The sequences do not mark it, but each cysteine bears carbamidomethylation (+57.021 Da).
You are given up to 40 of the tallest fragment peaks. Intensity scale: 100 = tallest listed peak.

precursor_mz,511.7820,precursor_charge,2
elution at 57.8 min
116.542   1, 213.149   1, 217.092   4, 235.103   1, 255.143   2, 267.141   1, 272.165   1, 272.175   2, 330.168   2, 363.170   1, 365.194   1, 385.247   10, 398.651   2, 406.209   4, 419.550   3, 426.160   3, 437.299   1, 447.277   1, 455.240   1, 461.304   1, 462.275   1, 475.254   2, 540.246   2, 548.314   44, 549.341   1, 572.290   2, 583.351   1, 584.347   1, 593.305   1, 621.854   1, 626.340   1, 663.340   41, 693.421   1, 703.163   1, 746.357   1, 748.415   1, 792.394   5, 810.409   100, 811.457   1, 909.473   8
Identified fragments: {"y2 +PR": 272.165, "y3 +L": 385.247, "y4 +Y": 548.314, "y5 +D": 663.340, "y6 +F": 810.409, "y7 +V": 909.473, "y7 2+": 455.240, "b4": 475.254, "y2-NH3": 255.143, "y6-H2O": 792.394, "int. FDY": 426.160}
Best hit: LVFDYLPR, 99%
Modifications: none; Chemical formula: C50H75N11O12; Calculated mass: 1021.5597 Da; Matched intensity: 83%; Cleavages seen: 6 of 7; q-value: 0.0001; Precursor neutral mass: 1021.549 Da

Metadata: The proteins underwent trypsin digestion.